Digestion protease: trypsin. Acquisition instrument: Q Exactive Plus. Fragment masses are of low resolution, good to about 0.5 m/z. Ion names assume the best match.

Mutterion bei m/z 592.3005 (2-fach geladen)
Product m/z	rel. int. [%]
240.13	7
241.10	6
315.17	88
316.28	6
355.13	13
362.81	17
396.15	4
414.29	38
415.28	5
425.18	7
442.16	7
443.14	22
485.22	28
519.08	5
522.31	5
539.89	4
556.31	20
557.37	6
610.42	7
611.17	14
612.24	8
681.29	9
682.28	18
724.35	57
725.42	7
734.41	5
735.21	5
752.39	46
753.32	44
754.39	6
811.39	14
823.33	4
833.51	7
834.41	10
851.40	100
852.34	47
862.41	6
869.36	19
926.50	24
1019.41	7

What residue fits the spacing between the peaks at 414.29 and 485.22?
Gap of 70.93 observed, consistent with residue mass 71.04 for alanine (A).

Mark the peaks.
mz,ion
315.17,y3
414.29,y4
485.22,y5
556.31,y6
724.35,y8
362.81,y8(2+)
811.39,y9
926.50,y10
869.36,b9
396.15,y4-18
610.42,y7-17
240.13,b2-18
355.13,b3-18
442.16,b4-18
443.14,b4-17
611.17,b6-17
681.29,b7-18
682.28,b7-17
851.40,b9-18
1019.41,b11-18
415.28,y4 isotope
557.37,y6 isotope
725.42,y8 isotope
852.34,b9-18 isotope

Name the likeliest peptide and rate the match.
1. QEDSPAAAVPAK (confident, 99%)

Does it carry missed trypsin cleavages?
No site was missed.

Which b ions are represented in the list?
b9.